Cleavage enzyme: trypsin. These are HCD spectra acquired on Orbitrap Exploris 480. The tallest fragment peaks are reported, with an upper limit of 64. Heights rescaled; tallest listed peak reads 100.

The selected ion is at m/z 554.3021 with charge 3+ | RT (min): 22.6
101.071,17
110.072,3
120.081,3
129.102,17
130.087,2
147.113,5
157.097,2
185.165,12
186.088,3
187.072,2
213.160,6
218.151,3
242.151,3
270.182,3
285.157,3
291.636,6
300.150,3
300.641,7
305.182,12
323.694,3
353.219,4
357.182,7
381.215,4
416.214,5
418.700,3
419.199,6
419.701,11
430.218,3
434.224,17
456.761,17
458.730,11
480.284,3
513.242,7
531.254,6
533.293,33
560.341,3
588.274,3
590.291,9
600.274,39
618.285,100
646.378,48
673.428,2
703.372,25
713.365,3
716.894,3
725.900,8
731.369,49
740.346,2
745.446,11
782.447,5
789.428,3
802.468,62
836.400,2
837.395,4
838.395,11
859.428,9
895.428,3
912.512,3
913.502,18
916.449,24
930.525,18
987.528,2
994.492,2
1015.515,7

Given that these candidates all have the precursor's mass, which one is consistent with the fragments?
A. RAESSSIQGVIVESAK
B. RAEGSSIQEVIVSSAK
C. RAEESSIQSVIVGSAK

The answer is A, RAESSSIQGVIVESAK.

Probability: 99%
Ion assignments: {"y(1)": 147.113, "y(2)": 218.151, "y(3)": 305.182, "y(4)": 434.224, "y(5)": 533.293, "y(6)": 646.378, "y(6)(2+)": 323.694, "y(7)": 745.446, "y(8)": 802.468, "y(9)": 930.525, "b(5)": 531.254, "b(6)": 618.285, "b(7)": 731.369, "b(8)": 859.428, "b(8)(2+)": 430.218, "b(9)": 916.449, "b(9)(2+)": 458.730, "b(10)": 1015.515, "y(1)-18": 129.102, "y(1)-17": 130.087, "y(4)-18": 416.214, "y(9)-18": 912.512, "y(9)-17": 913.502, "y(9)-18(2+)": 456.761, "b(5)-18": 513.242, "b(6)-18": 600.274, "b(6)-18(2+)": 300.641, "b(7)-18": 713.365, "a(6)": 590.291, "a(7)": 703.372, "a(10)": 987.528, "GV internal": 157.097, "VI-28 internal": 185.165, "QG internal": 186.088, "VI internal": 213.160, "IQ internal": 242.151, "GVI internal": 270.182, "QGV internal": 285.157, "immonium Q": 101.071}